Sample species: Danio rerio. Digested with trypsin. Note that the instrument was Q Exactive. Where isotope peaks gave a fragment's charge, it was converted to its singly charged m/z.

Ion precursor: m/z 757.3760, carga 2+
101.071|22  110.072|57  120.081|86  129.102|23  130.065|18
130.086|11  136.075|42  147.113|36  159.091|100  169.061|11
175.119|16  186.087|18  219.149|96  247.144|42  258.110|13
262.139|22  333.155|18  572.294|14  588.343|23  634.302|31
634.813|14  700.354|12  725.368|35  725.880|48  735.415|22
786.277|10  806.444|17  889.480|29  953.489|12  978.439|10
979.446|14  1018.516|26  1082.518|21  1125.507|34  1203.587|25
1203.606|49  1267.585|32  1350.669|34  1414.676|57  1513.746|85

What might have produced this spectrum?
- VFGQEM[+15.9949]AFGRIDK - secure, 99%

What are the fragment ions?
* 147.113 = y1
* 262.139 = y2
* 588.343 = y5
* 735.415 = y6
* 806.444 = y7
* 953.489 = y8
* 1082.518 = y9
* 1267.585 = y11
* 634.302 = y11 2+
* 1414.676 = y12
* 247.144 = b2
* 129.102 = y1-H2O
* 130.086 = y1-NH3
* 1203.606 = y11-CH4SO
* 1350.669 = y12-CH4SO
* 219.149 = a2
* 1513.746 = prec
* 333.155 = internal-FGQ
* 101.071 = Q immonium
* 120.081 = F immonium

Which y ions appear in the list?
y1, y2, y5, y6, y7, y8, y9, y11 and y12.

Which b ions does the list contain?
b2.